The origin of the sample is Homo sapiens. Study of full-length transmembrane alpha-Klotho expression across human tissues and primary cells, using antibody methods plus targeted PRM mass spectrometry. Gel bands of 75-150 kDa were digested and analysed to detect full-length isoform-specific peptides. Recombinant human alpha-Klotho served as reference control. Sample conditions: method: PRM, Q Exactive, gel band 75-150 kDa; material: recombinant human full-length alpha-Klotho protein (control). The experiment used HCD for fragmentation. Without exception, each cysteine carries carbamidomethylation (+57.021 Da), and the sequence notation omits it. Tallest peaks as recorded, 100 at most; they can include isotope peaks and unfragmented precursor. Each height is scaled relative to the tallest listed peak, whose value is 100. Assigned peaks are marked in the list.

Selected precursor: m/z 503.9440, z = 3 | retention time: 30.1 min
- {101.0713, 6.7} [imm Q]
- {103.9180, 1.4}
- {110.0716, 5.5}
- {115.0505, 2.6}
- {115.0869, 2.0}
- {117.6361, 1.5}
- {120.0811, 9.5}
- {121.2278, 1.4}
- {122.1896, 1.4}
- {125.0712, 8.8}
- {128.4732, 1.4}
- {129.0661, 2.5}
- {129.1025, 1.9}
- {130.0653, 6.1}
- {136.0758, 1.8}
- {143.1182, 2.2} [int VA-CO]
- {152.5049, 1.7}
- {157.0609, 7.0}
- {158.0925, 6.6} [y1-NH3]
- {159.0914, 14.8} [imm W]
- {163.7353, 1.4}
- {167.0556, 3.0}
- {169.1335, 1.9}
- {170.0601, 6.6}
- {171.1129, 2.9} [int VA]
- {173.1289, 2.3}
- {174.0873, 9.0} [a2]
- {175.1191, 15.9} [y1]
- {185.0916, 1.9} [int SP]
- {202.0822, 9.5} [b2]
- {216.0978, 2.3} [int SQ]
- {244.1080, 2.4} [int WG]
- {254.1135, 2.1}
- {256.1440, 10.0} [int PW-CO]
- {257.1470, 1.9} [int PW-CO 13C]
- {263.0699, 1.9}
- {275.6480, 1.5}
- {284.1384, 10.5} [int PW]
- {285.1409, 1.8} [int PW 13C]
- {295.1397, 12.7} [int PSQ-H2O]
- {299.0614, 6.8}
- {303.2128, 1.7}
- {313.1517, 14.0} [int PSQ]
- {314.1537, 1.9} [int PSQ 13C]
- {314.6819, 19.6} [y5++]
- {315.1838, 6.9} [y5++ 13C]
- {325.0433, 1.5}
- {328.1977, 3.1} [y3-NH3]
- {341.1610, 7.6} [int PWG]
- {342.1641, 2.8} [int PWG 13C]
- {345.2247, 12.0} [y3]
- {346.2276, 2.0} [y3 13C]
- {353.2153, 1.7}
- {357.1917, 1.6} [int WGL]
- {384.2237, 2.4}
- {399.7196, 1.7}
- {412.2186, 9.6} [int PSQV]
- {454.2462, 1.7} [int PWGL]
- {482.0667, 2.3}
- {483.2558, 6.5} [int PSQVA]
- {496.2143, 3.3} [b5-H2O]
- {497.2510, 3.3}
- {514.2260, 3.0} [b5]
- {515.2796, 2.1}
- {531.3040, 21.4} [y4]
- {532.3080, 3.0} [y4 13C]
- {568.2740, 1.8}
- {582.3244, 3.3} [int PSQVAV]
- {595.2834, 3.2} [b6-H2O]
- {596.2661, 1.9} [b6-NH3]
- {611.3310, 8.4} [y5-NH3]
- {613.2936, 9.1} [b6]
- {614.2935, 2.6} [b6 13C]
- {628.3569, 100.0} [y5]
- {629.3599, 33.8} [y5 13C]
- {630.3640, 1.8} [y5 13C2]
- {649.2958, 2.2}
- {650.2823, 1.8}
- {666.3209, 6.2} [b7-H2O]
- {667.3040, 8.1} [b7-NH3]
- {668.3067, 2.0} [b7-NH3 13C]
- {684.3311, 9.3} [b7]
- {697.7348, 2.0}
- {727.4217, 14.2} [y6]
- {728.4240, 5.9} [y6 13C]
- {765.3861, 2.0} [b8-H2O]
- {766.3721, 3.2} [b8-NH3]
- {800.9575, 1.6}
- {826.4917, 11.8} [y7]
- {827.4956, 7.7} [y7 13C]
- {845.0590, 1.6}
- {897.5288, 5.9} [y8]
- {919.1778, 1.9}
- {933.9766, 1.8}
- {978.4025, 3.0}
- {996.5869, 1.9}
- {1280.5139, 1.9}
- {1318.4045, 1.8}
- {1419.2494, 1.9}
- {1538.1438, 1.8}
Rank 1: NSPSQVAVVPWGLR [very high]
Modifications: none; Molecular formula: C68H108N20O19; Monoisotopic mass: 1508.8100 Da; Error: +0.1 ppm; Explained intensity: 79%; Bond coverage: 9 of 13; Protein match: Klotho (KL, Q9UEF7); Observed mass: 1508.810 Da; Residues the ladder does not order: N1-S2, P3-Q5, G12-L13